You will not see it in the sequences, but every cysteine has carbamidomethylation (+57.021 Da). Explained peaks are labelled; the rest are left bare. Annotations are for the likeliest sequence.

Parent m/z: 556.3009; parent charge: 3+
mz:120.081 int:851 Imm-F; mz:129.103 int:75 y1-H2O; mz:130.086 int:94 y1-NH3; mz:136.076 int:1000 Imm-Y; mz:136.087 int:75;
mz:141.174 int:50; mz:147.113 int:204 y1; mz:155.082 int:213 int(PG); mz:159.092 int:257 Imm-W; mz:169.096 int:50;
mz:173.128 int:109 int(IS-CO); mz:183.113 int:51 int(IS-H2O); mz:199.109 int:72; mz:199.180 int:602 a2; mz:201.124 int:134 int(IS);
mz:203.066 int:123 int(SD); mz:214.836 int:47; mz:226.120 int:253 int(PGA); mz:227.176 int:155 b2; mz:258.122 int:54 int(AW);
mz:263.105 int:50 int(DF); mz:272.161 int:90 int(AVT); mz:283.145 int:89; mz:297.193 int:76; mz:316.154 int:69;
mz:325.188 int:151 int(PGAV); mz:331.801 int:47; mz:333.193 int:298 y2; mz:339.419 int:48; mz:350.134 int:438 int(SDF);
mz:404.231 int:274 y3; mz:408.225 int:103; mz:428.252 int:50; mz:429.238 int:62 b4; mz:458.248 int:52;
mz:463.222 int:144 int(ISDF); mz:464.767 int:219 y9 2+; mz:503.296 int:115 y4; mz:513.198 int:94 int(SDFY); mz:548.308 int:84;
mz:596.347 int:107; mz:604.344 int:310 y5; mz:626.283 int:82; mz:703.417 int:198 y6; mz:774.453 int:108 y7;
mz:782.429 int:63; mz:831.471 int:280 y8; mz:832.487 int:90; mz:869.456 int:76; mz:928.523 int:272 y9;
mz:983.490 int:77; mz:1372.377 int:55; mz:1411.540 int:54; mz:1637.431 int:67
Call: LISDFYPGAVTVAWK
Confidence in the match: 99%
Mods: none | Elemental formula: C81H119N17O21 | Matched intensity: 82% | Cleavages seen: 11 of 14 | Measured neutral mass: 1665.881 Da | Stretches of unproven order: S3-D4, F5-Y6

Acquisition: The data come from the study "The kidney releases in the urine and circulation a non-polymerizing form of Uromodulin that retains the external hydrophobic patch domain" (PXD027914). Sample origin: Homo sapiens. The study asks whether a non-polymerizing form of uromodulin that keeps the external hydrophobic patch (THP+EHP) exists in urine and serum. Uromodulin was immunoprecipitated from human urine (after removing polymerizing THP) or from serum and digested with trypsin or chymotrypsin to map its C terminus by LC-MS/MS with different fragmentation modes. Sample details: material: urine; method: Orbitrap Exploris 480, FAIMS 3 compensation voltages, 180 min gradient. Protease used: trypsin. The spectra were recorded with HCD fragmentation.